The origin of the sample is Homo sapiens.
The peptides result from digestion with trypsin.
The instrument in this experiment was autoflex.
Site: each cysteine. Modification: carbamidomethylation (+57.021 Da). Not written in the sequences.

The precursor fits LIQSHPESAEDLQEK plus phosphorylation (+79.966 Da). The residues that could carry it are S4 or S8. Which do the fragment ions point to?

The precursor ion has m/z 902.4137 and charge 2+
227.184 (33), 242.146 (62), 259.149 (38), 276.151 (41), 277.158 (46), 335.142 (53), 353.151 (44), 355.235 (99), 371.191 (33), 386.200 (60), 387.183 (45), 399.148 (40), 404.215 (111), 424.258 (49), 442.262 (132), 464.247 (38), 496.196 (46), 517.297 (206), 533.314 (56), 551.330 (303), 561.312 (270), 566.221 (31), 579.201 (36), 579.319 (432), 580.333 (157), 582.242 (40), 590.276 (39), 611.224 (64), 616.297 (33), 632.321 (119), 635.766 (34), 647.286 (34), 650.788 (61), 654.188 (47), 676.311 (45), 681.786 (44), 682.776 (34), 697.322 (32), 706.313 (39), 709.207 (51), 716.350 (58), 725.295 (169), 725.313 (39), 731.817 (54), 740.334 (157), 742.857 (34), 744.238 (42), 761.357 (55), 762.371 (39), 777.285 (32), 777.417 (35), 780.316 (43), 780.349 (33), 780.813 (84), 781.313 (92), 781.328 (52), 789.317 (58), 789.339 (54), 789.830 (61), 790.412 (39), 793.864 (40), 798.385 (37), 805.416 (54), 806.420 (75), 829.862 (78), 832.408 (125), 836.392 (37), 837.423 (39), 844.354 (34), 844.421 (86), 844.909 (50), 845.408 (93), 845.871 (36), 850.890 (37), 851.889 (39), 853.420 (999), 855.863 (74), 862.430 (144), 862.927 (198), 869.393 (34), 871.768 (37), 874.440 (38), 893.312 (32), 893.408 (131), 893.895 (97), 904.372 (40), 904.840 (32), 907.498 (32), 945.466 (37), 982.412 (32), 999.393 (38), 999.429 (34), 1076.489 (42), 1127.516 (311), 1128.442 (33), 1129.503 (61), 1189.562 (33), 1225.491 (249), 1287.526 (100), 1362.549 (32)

The assignment to S8 agrees with b(4) at 442.262, b(5) at 579.319 and y(10) at 1225.491, while the assignment to S4 does not. The modification sits at S8, so the peptide is LIQSHPES[+79.9663]AEDLQEK.

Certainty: almost certain, 99%
Explained peaks: y(2) (276.15) | y(3) (404.22) | y(4) (517.30) | y(5) (632.32) | y(6) (761.36) | y(7) (832.41) | y(8) (999.39) | y(9) (1128.44) | y(10) (1225.49) | y(11) (1362.55) | y(11)++ (681.79) | y(12)++ (725.30) | y(13)++ (789.32) | y(14)++ (845.87) | b(3) (355.24) | b(4) (442.26) | b(5) (579.32) | b(7) (805.42) | b(11) (1287.53) | y(3)-H2O (386.20) | y(3)-NH3 (387.18) | y(10)-H3PO4 (1127.52) | y(12)-H3PO4++ (676.31) | y(13)-H3PO4++ (740.33) | y(13)-H2O++ (780.32) | y(13)-NH3++ (780.81) | b(4)-H2O (424.26) | b(5)-H2O (561.31) | b(8)-H3PO4 (874.44) | b(9)-H3PO4 (945.47) | b(11)-H3PO4 (1189.56) | a(5) (551.33) | a(7) (777.42) | prec-H3PO4++ (853.42) | prec-H2O++ (893.41) | prec-NH3++ (893.90) | IQ internal (242.15) | LQE internal (371.19) | PES[+79.9663]AED internal (709.21) | y(13)-NH3++ 13C (781.31)